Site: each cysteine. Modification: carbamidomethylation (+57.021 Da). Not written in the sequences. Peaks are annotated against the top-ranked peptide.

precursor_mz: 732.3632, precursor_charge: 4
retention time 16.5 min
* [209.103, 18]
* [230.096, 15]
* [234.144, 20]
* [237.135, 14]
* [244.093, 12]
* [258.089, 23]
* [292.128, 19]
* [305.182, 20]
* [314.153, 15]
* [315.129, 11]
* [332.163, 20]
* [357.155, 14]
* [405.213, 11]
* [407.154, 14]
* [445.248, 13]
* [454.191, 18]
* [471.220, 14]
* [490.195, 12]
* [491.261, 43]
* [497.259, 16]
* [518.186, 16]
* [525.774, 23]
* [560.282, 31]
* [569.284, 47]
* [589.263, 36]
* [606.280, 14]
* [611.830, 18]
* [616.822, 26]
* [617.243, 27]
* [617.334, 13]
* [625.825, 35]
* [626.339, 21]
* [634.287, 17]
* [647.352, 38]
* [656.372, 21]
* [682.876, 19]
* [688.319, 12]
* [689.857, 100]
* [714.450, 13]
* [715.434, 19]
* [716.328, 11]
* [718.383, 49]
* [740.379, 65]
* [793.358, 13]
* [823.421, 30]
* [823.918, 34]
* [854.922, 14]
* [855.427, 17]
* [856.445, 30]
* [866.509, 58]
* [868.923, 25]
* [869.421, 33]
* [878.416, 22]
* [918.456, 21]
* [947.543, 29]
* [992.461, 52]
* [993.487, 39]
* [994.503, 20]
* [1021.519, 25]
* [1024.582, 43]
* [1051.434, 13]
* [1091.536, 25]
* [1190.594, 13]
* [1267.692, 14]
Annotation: 230.096 [int(PC-CO)], 234.144 [y2], 258.089 [int(PC)], 305.182 [y3], 491.261 [y4], 497.259 [b9++], 525.774 [b10++], 560.282 [b11-H2O++], 569.284 [b11++], 616.822 [b12-H2O++], 625.825 [b12++], 647.352 [y6], 689.857 [b13++], 718.383 [y7], 740.379 [b14++], 856.445 [b8], 868.923 [b16++], 869.421 [b16++ isotope], 878.416 [y8], 918.456 [b17++], 992.461 [y9], 1091.536 [y10], 1190.594 [y11]
Candidate: RVAAVETEHGSIQTPCVVNCAGVWASK, probability 0.99
Elemental formula: C124H200N38O40S2; Monoisotopic mass: 2925.4225 Da; Precursor error: +0.4 ppm; Intensity explained: 49%; Cleavages seen: 16 of 26; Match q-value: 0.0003; Source protein: Sarcosine dehydrogenase, mitochondrial (Sardh, Q99LB7)

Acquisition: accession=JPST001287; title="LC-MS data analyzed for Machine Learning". Sample origin: Mus musculus. The sample: strain: C57BL/6; material: liver; health: healthy adult male; extract: tryptic and Lys-C peptides. Digestion: trypsin. The spectra were recorded on Q Exactive.